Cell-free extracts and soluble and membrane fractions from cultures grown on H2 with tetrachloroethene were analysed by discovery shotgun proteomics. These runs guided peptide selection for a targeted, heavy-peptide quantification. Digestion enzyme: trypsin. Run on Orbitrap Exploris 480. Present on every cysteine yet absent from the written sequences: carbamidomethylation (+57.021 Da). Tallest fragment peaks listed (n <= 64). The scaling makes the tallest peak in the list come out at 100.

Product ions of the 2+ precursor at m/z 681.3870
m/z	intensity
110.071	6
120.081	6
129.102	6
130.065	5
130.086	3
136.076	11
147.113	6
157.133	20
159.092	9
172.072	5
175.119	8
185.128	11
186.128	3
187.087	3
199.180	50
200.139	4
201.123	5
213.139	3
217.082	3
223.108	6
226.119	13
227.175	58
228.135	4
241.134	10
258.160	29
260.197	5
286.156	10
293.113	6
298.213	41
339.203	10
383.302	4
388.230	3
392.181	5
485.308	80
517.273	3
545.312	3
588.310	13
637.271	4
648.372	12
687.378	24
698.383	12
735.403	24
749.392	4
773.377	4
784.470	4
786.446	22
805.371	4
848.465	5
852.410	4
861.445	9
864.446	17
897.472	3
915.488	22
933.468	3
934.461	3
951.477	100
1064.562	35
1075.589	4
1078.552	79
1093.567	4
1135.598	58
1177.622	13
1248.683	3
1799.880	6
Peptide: LLAISESYPQLK (0.99)
Calculated mass: 1360.7602 Da | Cleavages seen: 10 of 11 | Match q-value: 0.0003 | Measured neutral mass: 1360.759 Da
Marked peaks: y1 at 147.11; y2 at 260.20; y4 at 485.31; y5 at 648.37; y6 at 735.40; y7 at 864.45; y8 at 951.48; y9 at 1064.56; y10 at 1135.60; y11 at 1248.68; b2 at 227.18; b3 at 298.21; y1-H2O at 129.10; y1-NH3 at 130.09; y8-H2O at 933.47; a2 at 199.18; LA-CO internal at 157.13; LA internal at 185.13; IS internal at 201.12; SE internal at 217.08; PQ internal at 226.12; PQL internal at 339.20; Y immonium at 136.08
Further peaks fit a co-eluting peptide: WVYEVVAENVR [z=2] - y1 at 175.12; b2 at 286.16; y3 at 388.23; y4 at 517.27; y5 at 588.31; y6 at 687.38; y7 at 786.45; y8 at 915.49; y9 at 1078.55; y10 at 1177.62